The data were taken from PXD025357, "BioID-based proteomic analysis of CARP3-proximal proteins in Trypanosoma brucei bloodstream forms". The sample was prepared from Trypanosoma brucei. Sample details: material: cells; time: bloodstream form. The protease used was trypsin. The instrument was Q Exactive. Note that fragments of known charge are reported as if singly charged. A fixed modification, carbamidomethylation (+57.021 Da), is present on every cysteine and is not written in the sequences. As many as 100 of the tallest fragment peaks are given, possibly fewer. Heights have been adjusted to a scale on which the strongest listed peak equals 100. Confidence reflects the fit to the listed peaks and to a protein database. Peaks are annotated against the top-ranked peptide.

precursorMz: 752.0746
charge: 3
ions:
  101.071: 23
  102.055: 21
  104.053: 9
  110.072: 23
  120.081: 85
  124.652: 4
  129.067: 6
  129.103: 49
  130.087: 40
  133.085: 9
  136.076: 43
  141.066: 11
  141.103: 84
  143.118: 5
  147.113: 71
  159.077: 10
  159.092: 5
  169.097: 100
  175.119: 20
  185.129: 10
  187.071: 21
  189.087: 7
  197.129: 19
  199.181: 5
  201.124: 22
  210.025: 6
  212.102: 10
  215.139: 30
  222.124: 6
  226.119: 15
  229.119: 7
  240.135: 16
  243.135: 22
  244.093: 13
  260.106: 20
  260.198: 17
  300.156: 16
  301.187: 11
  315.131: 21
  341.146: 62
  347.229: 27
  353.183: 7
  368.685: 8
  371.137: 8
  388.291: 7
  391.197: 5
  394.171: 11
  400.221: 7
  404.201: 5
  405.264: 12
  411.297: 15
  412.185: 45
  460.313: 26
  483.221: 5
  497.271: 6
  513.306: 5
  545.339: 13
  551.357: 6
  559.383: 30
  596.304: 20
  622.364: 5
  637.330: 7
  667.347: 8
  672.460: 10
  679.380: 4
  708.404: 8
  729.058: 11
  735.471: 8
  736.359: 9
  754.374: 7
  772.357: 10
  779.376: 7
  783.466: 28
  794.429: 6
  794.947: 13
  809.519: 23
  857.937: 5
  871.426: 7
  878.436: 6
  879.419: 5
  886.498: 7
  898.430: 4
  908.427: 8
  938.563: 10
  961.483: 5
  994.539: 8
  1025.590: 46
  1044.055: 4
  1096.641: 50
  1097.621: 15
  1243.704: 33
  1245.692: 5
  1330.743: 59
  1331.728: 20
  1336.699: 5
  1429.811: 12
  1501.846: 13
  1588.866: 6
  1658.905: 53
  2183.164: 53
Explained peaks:
101.071 → internal-AG-28
102.055 → imm E
110.072 → imm H
120.081 → imm F
129.067 → internal-AG
129.103 → y1-18
130.087 → y1-17
141.066 → internal-AS-18
141.103 → a2
147.113 → y1
159.077 → internal-AS
169.097 → b2
185.129 → internal-AI
187.071 → internal-DA
201.124 → internal-LS
222.124 → b3-18
226.119 → internal-PAG
240.135 → b3
244.093 → internal-AGD
260.198 → y2
300.156 → internal-DAI
315.131 → internal-AGDA
341.146 → internal-PAGD
347.229 → y3
394.171 → b5-18
405.264 → y7^2
412.185 → b5
460.313 → y4
483.221 → b6
513.306 → y9^2
559.383 → y5
596.304 → b7
622.364 → y11^2
667.347 → b8
672.460 → y6
736.359 → b9-18
754.374 → b9
794.429 → y15^2
809.519 → y7
886.498 → y17^2
938.563 → y8
1025.590 → y9
1096.641 → y10
1243.704 → y11
1330.743 → y12
1429.811 → y13
1658.905 → y16
2183.164 → y22
Top hit: APAGDAIASAVSFASEHIVLSLK
Confidence: high
Modifications: none; Monoisotopic mass: 2253.2005 Da; Precursor mass error: +0.7 ppm; Explained intensity: 71%; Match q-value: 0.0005; Source protein: Anaphase-promoting complex subunit 4-like WD40 domain-containing protein (Tb05.27M3.360, Q57Z67); Protein's organism: Trypanosoma brucei; Residues the ladder does not order: G4-D5